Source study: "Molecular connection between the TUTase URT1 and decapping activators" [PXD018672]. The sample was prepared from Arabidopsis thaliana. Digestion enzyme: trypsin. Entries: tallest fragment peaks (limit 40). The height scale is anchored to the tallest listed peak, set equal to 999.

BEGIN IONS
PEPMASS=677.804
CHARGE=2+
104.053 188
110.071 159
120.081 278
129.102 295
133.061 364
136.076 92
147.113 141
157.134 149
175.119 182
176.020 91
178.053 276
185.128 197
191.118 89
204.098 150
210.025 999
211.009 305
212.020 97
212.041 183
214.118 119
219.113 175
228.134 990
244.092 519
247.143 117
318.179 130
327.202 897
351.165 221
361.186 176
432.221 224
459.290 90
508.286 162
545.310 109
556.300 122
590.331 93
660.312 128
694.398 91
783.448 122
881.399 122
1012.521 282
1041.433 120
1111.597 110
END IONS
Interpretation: LAEC(cam)C(cam)MMALQK
Confidence: 0.90
Lower-ranked matches: none in contention
Mods: carbamidomethylation on C4 and carbamidomethylation on C5 | Chemical formula: C54H95N15O17S4 | Calculated monoisotopic mass: 1353.5913 Da | Cleavages seen: 7 of 10 | Residues whose order the peaks leave open: L1-A2, A8-Q10
Interpreted peaks: 104.053 immonium M, 129.102 y1-H2O, 147.113 y1, 157.134 a2, 185.128 b2, 361.186 y6++, 459.290 y4, 590.331 y5, 881.399 y7, 1041.433 y8